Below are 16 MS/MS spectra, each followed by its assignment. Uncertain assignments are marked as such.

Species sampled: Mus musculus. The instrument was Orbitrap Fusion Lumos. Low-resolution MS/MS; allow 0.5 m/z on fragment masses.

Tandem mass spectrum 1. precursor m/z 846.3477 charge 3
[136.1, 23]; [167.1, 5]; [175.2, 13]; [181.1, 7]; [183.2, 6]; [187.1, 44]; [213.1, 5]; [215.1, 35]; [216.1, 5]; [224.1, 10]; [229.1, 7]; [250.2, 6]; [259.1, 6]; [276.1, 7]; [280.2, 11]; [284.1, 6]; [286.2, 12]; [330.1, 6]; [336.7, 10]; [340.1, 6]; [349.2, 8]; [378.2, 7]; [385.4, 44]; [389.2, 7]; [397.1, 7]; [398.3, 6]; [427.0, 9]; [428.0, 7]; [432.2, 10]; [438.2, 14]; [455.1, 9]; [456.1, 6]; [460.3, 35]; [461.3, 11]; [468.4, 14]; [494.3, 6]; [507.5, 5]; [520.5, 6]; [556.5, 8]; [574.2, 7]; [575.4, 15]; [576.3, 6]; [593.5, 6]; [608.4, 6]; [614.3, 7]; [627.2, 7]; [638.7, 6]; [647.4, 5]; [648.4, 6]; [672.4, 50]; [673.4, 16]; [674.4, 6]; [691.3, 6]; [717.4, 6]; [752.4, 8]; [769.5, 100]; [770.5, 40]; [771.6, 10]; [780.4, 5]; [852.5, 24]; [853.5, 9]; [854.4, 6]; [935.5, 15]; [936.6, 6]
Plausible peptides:
#1 DVATS[Phospho]PIS[Phospho]PTENNTT[Phospho]PPDALTR, weak, 45%
#2 DVATS[Phospho]PIS[Phospho]PT[Phospho]ENNTTPPDALTR, very weak, 10%
#3 DVAT[Phospho]SPIS[Phospho]PTENNTT[Phospho]PPDALTR, very weak, 5%
#4 DVATS[Phospho]PISPT[Phospho]ENNTT[Phospho]PPDALTR, very weak, 5%
The fragments leave the site open.
Fragment annotation (top candidate): y1 (175.2), y2 (276.1), y3 (389.2), y4 (460.3), y5 (575.4), y6 (672.4), y6++ (336.7), y7 (769.5), y7++ (385.4), b2 (215.1), b3 (286.2), y7-NH3 (752.4), y8-H3PO4 (852.5), y8-H3PO4++ (427.0), a2 (187.1), y4 isotope (461.3), y5 isotope (576.3), y6 isotope (673.4), y7 isotope (770.5), y8-H3PO4 isotope (853.5)

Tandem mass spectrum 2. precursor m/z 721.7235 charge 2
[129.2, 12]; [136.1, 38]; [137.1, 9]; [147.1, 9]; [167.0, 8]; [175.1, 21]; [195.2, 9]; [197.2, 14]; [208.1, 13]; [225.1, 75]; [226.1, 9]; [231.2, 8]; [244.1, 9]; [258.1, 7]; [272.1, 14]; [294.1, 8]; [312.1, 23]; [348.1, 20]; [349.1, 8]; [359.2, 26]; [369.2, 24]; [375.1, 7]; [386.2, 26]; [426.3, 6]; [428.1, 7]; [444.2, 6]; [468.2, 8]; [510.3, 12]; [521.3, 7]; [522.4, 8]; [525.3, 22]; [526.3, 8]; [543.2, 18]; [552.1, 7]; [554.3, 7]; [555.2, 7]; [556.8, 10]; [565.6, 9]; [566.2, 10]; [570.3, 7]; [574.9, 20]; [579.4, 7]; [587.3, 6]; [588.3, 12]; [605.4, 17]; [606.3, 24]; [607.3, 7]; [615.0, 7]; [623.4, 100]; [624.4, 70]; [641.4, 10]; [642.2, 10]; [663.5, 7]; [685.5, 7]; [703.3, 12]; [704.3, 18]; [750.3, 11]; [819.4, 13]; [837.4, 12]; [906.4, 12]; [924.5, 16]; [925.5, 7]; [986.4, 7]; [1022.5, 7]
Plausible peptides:
#1 SHSS[Phospho]SSS[Phospho]PS[Phospho]PSR, very weak, 25%
#2 SHS[Phospho]SSSS[Phospho]PS[Phospho]PSR, very weak, 20%
#3 SHSSS[Phospho]SS[Phospho]PS[Phospho]PSR, very weak, 15%
#4 SHSSSS[Phospho]S[Phospho]PS[Phospho]PSR, very weak, 10%
The fragments leave the site open.
Fragment annotation (top candidate): y1 (175.1), y3 (359.2), y5 (623.4), b2 (225.1), b3 (312.1), y2-H2O (244.1), y4-H3PO4 (428.1), y5-H3PO4 (525.3), y5-NH3 (606.3), b3-H2O (294.1), b5-H3PO4 (468.2), b6-H3PO4 (555.2), b9-H3PO4 (986.4), a2 (197.2), b5 or y9++ (566.2), y5-NH3 isotope (607.3)

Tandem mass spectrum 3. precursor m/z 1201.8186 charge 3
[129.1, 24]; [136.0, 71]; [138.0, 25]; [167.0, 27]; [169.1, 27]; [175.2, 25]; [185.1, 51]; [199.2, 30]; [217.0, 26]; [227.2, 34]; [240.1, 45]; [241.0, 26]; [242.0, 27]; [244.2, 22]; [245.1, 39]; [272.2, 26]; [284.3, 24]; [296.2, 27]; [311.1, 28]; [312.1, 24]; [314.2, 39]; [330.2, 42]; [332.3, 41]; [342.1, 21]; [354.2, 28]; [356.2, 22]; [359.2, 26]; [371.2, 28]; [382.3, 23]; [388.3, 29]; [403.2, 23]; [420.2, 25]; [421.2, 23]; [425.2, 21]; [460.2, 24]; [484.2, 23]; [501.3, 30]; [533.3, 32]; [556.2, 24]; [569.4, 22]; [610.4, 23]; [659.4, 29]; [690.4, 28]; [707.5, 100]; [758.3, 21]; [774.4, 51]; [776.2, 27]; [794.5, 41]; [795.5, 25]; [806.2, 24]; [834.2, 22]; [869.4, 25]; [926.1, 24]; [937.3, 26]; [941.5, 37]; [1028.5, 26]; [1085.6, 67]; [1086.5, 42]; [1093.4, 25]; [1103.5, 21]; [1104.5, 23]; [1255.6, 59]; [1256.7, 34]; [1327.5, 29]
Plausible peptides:
#1 NEDYHDYSSTDVS[Phospho]PEESPSEGLGSFSPGSYQR, weak, 55%
#2 NEDYHDYSSTDVSPEES[Phospho]PSEGLGSFSPGSYQR, very weak, 35%
The fragments leave the site open.
Fragment annotation (top candidate): y1 (175.2), y5 (610.4), y6 (707.5), y7 (794.5), y8 (941.5), y9 (1028.5), y10 (1085.6), y12 (1255.6), b2 (244.2), b3 (359.2), b5 (659.4), b5++ (330.2), b6 (774.4), b7 (937.3), b9++ (556.2), b11 (1327.5), y6-NH3 (690.4), b9-H2O (1093.4), b16-H3PO4++ (926.1), immonium Y (136.0), y7 isotope (795.5), y10 isotope (1086.5), y12 isotope (1256.7)

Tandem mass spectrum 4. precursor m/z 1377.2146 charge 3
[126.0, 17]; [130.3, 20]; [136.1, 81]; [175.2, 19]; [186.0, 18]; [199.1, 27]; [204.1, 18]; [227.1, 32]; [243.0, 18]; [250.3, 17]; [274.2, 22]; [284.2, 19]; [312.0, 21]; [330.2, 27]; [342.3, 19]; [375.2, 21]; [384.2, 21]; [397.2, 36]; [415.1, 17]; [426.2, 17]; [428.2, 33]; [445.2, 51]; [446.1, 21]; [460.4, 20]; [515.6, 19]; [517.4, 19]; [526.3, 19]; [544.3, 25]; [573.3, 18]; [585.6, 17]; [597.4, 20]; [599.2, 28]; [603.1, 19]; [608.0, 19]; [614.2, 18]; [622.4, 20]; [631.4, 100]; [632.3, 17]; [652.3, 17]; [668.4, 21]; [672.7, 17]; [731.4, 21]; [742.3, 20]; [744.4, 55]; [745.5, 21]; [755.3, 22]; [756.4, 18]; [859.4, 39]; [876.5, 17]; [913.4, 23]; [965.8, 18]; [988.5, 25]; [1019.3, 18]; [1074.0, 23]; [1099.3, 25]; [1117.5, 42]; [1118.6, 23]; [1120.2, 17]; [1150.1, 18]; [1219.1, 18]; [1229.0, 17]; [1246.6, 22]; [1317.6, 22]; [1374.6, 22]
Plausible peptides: no reliable match

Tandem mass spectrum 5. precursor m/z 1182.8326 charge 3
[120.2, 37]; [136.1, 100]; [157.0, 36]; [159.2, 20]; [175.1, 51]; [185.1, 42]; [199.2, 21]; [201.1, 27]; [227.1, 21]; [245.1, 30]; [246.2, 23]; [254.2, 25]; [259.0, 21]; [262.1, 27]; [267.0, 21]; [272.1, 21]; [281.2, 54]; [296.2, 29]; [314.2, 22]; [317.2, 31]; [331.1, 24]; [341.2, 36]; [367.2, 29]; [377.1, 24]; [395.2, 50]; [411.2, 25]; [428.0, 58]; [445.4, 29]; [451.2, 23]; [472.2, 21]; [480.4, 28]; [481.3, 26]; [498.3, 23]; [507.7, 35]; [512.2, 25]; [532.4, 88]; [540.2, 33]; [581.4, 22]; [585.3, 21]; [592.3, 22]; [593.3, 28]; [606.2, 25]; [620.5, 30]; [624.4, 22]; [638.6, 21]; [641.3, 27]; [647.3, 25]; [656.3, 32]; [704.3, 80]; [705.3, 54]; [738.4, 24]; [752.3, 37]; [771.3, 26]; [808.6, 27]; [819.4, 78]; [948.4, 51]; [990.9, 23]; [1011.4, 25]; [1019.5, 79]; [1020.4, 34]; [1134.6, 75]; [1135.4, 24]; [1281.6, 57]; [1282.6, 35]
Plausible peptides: no confident match

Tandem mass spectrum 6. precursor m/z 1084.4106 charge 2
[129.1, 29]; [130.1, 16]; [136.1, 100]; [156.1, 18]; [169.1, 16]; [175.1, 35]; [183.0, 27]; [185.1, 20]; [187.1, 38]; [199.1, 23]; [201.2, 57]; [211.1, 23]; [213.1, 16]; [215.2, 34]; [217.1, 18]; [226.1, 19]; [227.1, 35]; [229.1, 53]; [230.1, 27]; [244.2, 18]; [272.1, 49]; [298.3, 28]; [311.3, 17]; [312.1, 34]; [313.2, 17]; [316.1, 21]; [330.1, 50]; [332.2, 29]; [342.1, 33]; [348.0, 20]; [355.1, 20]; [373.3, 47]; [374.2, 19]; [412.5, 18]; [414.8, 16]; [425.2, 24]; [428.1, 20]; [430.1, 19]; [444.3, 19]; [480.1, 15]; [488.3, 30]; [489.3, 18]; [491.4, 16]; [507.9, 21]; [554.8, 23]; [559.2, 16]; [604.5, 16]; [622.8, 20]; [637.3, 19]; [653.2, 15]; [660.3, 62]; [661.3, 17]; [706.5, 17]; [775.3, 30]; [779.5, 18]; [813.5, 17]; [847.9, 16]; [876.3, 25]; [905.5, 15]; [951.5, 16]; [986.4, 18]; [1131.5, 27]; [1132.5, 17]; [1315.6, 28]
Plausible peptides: unassigned

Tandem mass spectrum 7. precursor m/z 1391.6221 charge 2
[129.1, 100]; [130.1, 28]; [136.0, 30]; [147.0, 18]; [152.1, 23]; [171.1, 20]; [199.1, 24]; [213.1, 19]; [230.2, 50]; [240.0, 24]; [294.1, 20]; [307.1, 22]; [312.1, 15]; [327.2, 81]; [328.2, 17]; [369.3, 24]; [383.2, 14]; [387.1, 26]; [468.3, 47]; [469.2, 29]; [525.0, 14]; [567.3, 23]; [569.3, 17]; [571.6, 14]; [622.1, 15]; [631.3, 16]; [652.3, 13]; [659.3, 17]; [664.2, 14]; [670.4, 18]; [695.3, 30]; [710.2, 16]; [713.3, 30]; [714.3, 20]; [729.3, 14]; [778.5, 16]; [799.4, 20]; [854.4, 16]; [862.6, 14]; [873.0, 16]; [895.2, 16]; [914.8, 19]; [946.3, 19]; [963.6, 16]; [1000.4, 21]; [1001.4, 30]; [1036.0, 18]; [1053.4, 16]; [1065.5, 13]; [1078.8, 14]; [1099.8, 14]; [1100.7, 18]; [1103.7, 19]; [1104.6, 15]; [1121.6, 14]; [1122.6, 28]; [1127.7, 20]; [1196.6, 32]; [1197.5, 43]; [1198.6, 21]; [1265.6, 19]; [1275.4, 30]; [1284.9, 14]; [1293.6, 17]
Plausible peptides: no reliable match

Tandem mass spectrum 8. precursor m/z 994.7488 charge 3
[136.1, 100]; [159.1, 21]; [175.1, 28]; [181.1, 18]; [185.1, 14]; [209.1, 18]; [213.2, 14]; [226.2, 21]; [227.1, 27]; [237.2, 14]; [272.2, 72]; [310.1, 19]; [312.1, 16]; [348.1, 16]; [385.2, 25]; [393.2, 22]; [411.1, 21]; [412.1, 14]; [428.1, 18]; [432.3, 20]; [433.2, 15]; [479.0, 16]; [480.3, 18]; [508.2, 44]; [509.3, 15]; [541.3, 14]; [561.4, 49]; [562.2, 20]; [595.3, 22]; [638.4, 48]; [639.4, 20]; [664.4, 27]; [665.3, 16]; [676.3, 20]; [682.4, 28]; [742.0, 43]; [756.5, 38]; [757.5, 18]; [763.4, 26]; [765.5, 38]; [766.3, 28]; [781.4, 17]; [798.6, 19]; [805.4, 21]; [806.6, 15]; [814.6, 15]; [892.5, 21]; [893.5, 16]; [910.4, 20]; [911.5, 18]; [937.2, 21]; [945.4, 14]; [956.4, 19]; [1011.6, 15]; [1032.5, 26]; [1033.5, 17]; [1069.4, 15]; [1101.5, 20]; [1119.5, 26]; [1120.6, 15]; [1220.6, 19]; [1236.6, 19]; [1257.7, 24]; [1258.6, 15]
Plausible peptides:
#1 SALVHSSVETYT[Phospho]PPDTSSAS[Phospho]EDEGSLR, weak, 40%
#2 SALVHSSVETYT[Phospho]PPDTSS[Phospho]ASEDEGSLR, very weak, 35%
#3 SALVHSSVETYT[Phospho]PPDTS[Phospho]SASEDEGSLR, very weak, 5%
The fragments leave the site open.
Fragment annotation (top candidate): y1 (175.1), y4 (432.3), y5 (561.4), y6 (676.3), y7 (805.4), y15++ (814.6), y19++ (1101.5), b2 (159.1), b3 (272.2), b5 (508.2), b6 (595.3), b7 (682.4), b8 (781.4), b9 (910.4), b10 (1011.6), y9-H3PO4 (945.4), y10-H3PO4 (1032.5), y11-H3PO4 (1119.5), b7-H2O (664.4), b8-H2O (763.4), b9-H2O (892.5), a5 (480.3), y15-H3PO4++ or y14++ (765.5), b12-H3PO4 or y23-H3PO4++ (1257.7), immonium Y (136.1), b5 isotope (509.3), y5 isotope (562.2), y10-H3PO4 isotope (1033.5), y11-H3PO4 isotope (1120.6)

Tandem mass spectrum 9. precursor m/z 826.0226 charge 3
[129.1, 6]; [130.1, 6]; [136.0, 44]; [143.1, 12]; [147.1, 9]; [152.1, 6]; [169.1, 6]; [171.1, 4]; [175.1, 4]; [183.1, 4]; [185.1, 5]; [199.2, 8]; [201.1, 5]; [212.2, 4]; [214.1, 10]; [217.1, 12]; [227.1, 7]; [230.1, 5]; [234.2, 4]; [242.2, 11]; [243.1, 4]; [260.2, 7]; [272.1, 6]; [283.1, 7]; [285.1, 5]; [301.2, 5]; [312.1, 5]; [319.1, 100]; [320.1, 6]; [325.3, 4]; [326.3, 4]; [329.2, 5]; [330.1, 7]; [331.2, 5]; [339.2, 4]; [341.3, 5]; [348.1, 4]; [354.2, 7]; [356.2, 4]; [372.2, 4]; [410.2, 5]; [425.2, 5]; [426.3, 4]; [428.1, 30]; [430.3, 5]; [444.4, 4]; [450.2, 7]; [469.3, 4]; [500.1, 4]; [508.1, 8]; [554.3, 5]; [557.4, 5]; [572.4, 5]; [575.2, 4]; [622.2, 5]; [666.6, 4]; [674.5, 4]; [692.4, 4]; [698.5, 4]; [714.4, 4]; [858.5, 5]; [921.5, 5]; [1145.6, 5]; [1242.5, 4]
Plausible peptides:
#1 AAAASAAEAGIAT[Phospho]PGTEDS[Phospho]DDALLK, moderate, 80%
#2 AAAASAAEAGIAT[Phospho]PGT[Phospho]EDSDDALLK, very weak, 15%
The fragments leave the site open.
Fragment annotation (top candidate): y1 (147.1), y2 (260.2), y4 (444.4), y6 (674.5), b2 (143.1), b3 (214.1), b4 (285.1), b9 (714.4), y1-H2O (129.1), y2-H2O (242.2), y3-NH3 (356.2), y8-H3PO4 (858.5), y11-H3PO4 (1145.6), y12-H3PO4 (1242.5), b5-H2O (354.2), b6-H2O (425.2)

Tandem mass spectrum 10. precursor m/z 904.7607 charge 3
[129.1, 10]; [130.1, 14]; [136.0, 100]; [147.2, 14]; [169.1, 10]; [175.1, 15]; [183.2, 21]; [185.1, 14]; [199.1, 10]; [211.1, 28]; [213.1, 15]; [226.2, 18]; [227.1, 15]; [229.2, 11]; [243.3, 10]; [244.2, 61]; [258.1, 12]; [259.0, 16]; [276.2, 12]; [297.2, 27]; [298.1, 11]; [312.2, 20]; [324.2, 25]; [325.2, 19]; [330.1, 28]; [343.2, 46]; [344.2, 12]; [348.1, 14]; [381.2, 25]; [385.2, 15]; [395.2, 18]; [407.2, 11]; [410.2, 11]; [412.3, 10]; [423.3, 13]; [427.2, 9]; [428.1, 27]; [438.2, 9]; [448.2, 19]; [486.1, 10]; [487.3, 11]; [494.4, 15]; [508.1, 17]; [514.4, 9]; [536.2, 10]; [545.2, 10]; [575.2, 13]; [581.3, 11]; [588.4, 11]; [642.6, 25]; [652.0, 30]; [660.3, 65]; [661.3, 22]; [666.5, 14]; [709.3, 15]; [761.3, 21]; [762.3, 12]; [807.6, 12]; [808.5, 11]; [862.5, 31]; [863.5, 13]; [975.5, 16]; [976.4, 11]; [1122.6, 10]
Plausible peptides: no reliable match

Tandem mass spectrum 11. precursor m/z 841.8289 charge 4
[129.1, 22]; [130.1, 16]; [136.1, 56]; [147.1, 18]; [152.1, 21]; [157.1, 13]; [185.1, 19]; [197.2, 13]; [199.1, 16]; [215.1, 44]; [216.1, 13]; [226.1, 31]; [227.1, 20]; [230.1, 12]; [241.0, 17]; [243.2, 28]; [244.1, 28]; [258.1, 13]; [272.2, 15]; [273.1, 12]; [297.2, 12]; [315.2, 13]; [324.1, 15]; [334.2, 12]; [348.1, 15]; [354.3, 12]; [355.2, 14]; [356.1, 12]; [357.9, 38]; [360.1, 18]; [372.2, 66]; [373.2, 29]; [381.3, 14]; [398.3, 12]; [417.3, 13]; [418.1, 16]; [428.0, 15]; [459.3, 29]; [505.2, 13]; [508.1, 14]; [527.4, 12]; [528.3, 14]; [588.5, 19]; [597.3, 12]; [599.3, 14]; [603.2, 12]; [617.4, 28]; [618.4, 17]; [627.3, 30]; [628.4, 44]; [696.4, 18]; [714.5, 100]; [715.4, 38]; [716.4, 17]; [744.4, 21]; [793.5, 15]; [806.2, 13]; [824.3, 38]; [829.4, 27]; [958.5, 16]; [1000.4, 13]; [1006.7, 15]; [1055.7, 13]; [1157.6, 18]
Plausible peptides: no peptide assigned

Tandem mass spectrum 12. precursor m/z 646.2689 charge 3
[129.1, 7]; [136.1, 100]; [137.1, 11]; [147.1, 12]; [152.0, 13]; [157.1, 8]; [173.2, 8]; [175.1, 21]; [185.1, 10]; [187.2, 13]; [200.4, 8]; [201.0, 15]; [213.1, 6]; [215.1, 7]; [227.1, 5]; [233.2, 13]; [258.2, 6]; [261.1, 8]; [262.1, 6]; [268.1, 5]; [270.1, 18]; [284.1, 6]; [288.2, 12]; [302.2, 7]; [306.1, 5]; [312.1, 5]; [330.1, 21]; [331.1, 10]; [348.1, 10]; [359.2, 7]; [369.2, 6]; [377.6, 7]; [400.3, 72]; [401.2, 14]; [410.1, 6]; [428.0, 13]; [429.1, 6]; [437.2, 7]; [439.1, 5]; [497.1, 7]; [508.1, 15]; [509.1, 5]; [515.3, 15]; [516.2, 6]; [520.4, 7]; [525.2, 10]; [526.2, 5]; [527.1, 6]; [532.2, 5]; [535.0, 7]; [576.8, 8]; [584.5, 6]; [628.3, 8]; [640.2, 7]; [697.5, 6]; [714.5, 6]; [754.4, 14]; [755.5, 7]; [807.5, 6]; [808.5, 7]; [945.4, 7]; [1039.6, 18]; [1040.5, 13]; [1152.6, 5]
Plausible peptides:
#1 SSLAET[Phospho]LDSTGS[Phospho]LDPQR, very weak, 35%
#2 SS[Phospho]LAETLDSTGS[Phospho]LDPQR, very weak, 25%
#3 SSLAETLDS[Phospho]TGS[Phospho]LDPQR, very weak, 15%
#4 S[Phospho]SLAETLDSTGS[Phospho]LDPQR, very weak, 10%
The fragments leave the site open.
Fragment annotation (top candidate): y2++ (152.0), y3 (400.3), y4 (515.3), y4++ (258.2), y5 (628.3), b3 (288.2), b4 (359.2), y6-H3PO4 (697.5), b3-H2O (270.1), a2 (147.1), y1 or b2 (175.1), y7-H3PO4 or a7 (754.4), y3 isotope (401.2), y4 isotope (516.2)

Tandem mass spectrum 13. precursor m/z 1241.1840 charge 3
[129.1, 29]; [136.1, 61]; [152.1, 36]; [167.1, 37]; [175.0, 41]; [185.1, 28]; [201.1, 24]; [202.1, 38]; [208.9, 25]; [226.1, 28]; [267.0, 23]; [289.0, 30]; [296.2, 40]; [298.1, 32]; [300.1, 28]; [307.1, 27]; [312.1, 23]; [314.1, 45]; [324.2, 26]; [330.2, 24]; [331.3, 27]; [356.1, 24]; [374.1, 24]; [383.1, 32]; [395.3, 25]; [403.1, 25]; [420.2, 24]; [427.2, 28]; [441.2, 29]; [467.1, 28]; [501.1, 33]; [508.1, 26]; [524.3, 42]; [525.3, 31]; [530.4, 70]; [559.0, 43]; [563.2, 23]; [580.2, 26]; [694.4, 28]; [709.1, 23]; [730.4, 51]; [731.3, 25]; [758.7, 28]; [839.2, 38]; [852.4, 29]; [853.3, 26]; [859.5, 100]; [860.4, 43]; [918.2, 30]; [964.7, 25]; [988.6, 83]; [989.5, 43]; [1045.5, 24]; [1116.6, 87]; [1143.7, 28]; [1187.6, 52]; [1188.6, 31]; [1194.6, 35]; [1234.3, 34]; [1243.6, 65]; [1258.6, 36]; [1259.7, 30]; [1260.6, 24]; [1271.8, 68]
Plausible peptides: no reliable match

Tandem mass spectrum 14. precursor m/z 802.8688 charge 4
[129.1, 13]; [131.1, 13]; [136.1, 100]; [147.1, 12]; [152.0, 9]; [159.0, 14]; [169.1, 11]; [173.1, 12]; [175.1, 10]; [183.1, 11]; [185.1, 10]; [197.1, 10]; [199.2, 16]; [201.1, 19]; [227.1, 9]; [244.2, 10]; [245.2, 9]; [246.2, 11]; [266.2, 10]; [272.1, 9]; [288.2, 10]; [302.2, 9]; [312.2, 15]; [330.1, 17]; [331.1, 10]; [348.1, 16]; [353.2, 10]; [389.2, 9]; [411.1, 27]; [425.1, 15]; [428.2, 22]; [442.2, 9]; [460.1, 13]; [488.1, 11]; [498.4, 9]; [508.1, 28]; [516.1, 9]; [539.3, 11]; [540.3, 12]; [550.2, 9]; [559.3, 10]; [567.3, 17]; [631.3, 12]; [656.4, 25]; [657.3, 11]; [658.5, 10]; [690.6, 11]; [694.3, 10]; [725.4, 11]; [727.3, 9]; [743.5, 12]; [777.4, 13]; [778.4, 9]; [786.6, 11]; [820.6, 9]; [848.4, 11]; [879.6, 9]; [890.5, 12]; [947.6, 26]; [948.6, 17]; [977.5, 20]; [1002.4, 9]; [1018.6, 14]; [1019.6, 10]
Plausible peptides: no peptide assigned

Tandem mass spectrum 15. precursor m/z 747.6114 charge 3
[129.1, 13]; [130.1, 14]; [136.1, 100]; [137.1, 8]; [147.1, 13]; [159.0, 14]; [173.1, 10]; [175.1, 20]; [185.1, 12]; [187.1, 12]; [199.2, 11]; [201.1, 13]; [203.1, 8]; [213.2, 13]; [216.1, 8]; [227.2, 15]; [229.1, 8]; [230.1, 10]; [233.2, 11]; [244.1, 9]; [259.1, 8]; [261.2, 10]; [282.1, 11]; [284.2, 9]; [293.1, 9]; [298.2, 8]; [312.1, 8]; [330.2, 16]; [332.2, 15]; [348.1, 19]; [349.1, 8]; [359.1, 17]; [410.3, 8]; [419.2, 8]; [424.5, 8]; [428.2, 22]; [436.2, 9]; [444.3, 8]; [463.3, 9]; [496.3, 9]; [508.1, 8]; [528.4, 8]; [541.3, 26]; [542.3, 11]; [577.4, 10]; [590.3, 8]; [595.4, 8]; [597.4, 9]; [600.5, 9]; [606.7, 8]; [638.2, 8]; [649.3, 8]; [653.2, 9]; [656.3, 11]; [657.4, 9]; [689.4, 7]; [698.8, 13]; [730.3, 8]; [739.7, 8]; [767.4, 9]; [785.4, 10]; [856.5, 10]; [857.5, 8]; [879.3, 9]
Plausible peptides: unidentified

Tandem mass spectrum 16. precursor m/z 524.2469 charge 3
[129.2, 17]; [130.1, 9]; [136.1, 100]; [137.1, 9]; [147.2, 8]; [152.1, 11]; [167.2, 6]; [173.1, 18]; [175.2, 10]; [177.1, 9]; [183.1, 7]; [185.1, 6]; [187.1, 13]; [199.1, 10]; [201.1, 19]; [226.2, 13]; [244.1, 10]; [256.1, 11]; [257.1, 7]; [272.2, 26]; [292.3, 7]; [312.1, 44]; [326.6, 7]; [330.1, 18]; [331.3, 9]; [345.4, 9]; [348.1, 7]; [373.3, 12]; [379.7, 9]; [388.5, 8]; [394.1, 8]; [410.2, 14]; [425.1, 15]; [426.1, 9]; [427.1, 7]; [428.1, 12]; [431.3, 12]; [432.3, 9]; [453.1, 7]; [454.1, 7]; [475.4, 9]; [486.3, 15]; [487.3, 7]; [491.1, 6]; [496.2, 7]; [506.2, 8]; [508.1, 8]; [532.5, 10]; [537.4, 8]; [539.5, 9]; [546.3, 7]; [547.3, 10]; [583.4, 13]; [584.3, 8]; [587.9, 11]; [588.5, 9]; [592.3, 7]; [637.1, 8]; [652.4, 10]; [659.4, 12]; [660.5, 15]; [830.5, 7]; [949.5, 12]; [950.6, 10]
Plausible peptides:
#1 LSPKS[Phospho]DIS[Phospho]PLTPR, strong, 85%
#2 LS[Phospho]PKSDIS[Phospho]PLTPR, very weak, 15%
The fragments leave the site open.
Fragment annotation (top candidate): y1 (175.2), y2 (272.2), y3 (373.3), y3++ (187.1), y4 (486.3), y5 (583.4), y5++ (292.3), b2 (201.1), y6-H3PO4 (652.4), y10-H3PO4++ (588.5), b2-H2O (183.1), a2 (173.1)